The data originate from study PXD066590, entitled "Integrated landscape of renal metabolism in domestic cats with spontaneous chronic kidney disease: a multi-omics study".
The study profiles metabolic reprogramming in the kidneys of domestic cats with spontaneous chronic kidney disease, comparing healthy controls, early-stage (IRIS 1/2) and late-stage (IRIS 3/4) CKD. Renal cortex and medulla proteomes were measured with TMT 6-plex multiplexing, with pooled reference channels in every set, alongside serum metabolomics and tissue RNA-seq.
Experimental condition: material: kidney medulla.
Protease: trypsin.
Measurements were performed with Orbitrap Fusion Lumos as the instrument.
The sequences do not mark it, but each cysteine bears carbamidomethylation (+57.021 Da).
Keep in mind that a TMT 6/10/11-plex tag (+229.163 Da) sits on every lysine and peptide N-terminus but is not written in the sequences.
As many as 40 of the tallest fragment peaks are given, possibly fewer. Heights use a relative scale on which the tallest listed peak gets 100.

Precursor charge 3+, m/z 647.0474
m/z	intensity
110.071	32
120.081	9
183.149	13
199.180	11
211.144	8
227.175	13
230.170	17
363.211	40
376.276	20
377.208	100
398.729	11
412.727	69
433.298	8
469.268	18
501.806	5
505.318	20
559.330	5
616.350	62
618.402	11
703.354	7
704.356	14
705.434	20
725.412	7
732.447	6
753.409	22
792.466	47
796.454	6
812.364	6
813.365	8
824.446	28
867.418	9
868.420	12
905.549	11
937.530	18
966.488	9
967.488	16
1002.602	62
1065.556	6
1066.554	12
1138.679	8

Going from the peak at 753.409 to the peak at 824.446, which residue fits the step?
Difference 71.037, in line with alanine (A) (residue mass 71.037).

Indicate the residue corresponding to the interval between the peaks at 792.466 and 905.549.
A gap of 113.083 fits leucine or isoleucine (L/I), residue mass 113.084.

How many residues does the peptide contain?
Residues: 14.

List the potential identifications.
ESLGHALPLSSLEK [almost certain, 99%]

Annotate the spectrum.
imm H: 110.07
int LP-CO: 183.15
int LP: 211.14
cleaved tag: 230.17
y1: 376.28
b5^2: 377.21
b6^2: 412.73
b7^2: 469.27
y7^2: 501.81
y2: 505.32
b3: 559.33
b4: 616.35
y3: 618.40
y4: 705.43
a5: 725.41
b5: 753.41
y5: 792.47
a6: 796.45
b6: 824.45
y6: 905.55
b7: 937.53
y7: 1002.60

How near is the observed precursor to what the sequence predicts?
By calculation the m/z is 647.0470, which means an error of +0.6 ppm.